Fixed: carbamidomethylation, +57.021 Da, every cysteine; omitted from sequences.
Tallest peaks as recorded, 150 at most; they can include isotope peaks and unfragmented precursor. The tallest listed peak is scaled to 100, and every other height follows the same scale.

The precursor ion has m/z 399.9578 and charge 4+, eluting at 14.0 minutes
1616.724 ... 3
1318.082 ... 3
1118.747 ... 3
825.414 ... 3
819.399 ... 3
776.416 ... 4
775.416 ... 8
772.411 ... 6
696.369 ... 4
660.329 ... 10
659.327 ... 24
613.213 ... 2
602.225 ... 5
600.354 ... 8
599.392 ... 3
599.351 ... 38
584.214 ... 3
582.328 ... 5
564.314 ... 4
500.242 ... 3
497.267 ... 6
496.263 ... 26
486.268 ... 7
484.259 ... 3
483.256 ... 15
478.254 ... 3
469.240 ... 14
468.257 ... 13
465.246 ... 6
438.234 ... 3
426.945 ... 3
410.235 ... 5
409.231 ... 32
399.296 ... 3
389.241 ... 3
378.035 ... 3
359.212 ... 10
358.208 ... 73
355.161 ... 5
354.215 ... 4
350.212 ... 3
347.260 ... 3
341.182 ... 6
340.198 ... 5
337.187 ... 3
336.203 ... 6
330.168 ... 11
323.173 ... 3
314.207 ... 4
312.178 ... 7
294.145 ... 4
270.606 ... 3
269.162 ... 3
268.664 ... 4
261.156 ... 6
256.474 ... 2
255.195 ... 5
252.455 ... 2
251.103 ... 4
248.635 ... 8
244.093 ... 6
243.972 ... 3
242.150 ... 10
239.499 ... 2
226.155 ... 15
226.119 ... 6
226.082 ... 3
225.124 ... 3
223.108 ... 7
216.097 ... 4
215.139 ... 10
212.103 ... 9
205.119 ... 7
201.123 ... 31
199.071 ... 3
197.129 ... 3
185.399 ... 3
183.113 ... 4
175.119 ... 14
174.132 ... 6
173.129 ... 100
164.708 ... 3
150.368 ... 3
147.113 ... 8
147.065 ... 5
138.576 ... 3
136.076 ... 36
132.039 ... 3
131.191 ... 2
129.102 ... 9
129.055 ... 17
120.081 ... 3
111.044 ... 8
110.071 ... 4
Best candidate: KPQEVNELYSPHR (high)
Modified residues: none
Formula: C70H109N21O22
Monoisotopic mass: 1595.8056 Da
Error: -2.2 ppm
Bonds covered: 11 of 12
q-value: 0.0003
Observed mass: 1595.802 Da
Residues the ladder does not order: K1-P2
Fragment ions:
ion	m/z
y1 +R	175.119
y2 +H	312.178
y3 +P	409.231
y3^2	205.119
y4 +S	496.263
y4^2	248.635
y5 +Y	659.327
y5^2	330.168
y6 +L	772.411
b2 +KP	226.155
b3 +Q	354.215
b4 +E	483.256
b5 +V	582.328
b6 +N	696.369
b7 +E	825.414
y4-H2O	478.254
b3-H2O	336.203
b3-NH3	337.187
b4-H2O	465.246
b5-H2O	564.314
int(PQE)	355.161
imm H	110.071
imm Y	136.076
y3 iso1	410.235
b4 iso1	484.259
y4 iso1	497.267
y5 iso1	660.329

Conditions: The digestion used trypsin. Data acquired on Q Exactive.